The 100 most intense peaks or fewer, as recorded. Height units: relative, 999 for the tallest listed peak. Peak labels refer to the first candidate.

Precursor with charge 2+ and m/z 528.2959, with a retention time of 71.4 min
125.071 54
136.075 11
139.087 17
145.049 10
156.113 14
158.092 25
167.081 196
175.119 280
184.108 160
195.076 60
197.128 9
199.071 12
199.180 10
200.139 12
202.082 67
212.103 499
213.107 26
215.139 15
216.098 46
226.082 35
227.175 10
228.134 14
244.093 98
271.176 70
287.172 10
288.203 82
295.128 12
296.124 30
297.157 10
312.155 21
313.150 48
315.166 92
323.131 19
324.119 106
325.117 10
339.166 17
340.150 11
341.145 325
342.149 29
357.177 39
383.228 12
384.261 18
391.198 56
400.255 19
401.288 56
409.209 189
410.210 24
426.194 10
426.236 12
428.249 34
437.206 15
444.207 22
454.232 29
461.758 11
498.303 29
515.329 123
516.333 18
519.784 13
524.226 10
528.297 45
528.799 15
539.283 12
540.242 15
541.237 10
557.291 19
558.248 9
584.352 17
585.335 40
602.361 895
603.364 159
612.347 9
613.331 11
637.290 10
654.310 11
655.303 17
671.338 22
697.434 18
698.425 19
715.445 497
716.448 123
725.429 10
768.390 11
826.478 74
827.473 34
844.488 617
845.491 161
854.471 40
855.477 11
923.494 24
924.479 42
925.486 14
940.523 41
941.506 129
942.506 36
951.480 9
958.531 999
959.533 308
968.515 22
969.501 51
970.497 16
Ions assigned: y1 +R at 175.119; y2 +I at 288.203; y3 +I at 401.288; y4 +N at 515.329; y5 +S at 602.361; y6 +I at 715.445; y7 +E at 844.488; y8 +N at 958.531; b2 +PN at 212.103; b3 +E at 341.145; b4 +I at 454.232; b6 +SN at 655.303; b7 +I at 768.390; y1-NH3 at 158.092; y2-NH3 at 271.176; y3-NH3 at 384.261; y4-NH3 at 498.303; y5-H2O at 584.352; y5-NH3 at 585.335; y6-H2O at 697.434; y6-NH3 at 698.425; y7-H2O at 826.478; y8-H2O at 940.523; y8-NH3 at 941.506; b2-NH3 at 195.076; b3-H2O at 323.131; b3-NH3 at 324.119; b4-NH3 at 437.206; b6-H2O at 637.290; a2 at 184.108; a3 at 313.150; a4 at 426.236; p-NH3^2 at 519.784; p^2 at 528.297; internal II-CO at 199.180; internal NI-CO at 200.139; internal SN at 202.082; internal NE-CO at 216.098; internal NE-H2O at 226.082; internal II at 227.175; internal NI at 228.134; internal NE at 244.093; internal ISN-H2O at 297.157; internal ISN at 315.166; internal NEI-H2O at 339.166; internal NEI at 357.177; internal ISNI at 428.249; internal NEIS at 444.207; b2+i at 213.107; b3+i at 342.149; y4+i at 516.333; p^2+i at 528.799; y5+i at 603.364; y6+i at 716.448; y7+i at 845.491; y8-NH3+i at 942.506; y8+i at 959.533
Top hit: PNEISNIIR
ID confidence: 99%
Other contenders: none found
Mods: none; Elemental formula: C45H78N14O15; Monoisotopic mass: 1054.5771 Da; Share of listed intensity explained: 85%; Cleavages seen: 8 of 8

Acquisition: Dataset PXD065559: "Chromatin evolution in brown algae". The sample: organism: Undaria pinnatifida; medium: Provasoli enriched seawater; extract: acid-extracted histones, in-gel trypsin digest; method: Orbitrap Astral, data-dependent acquisition. Enzyme used for proteolysis: trypsin. Fragmentation by HCD.